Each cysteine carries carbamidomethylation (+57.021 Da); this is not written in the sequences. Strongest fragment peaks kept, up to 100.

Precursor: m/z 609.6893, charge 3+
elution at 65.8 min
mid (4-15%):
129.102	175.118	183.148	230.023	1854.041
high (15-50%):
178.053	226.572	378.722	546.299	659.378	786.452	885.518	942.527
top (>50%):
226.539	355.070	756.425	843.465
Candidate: KVVITGMGVVSPLGNSIR [fairly high, 90%]
Precursor error: +0.7 ppm
Share of listed intensity explained: 56%
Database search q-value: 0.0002
Neutral mass: 1826.046 Da
Annotated peaks: y1+ 175.118, y5+ 546.299, y6+ 659.378, y7+ 756.425, y7++ 378.722, y8+ 843.465, y9+ 942.527, b8+ 786.452, b9+ 885.518

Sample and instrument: Taxonomy: Fervidobacterium gondwanense DSM 13020. The study asks which enzymes thermophilic Fervidobacterium strains use to degrade feather keratin, comparing cells grown on chicken feather or glucose as sole carbon source. This dataset covers the non-keratinolytic strain F. gondwanense DSM 13020, used as a negative control, with both cellular proteome and exoproteome analysed by label-free shotgun proteomics. Sample conditions: strain: DSM 13020; genome: CP126501. Protease for the digest: trypsin. The instrument used was Orbitrap Exploris 480.